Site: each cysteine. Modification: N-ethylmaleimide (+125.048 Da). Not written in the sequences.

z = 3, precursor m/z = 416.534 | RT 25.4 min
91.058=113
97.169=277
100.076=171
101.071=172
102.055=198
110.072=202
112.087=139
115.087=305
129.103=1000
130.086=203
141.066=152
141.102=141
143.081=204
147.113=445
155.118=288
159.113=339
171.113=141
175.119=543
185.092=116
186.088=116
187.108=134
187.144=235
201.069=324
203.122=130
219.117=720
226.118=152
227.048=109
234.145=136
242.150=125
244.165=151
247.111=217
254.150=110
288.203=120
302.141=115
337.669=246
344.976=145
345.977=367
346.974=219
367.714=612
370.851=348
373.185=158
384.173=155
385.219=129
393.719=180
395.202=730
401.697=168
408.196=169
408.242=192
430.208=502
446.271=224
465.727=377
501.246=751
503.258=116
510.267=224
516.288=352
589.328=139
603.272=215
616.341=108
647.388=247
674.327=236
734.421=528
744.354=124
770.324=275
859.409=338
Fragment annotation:
147.11 → y1 +K
446.27 → y4 +GNK
674.33 → y5 +C
337.67 → y5 2+
373.19 → y6 2+ +A
401.70 → y7 2+ +G
859.41 → y8 +G
430.21 → y8 2+
465.73 → y9 2+ +A
501.25 → y10 2+ +A
247.11 → b2 +M(ox)V
129.10 → y1-H2O
130.09 → y1-NH3
254.15 → b3-CH4SO
510.27 → b7-CH4SO
219.12 → a2
395.20 → precursor-CH4SO 3+
186.09 → internal AGG
242.15 → internal VAA
Peptide call: M(ox)VAAGGACGNKK - 99%
Modifications: oxidation on M1; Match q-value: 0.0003; Protein match: Vinculin (Vinc, O46037); Location: 531-542

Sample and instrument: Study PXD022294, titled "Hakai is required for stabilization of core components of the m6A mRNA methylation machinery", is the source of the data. The sample derives from Drosophila melanogaster. Experimental condition: strain: S2R+; material: cells; genotype: control knockdown (lacZ dsRNA). Digest: trypsin. Instrument: Q Exactive Plus (fragmentation by HCD).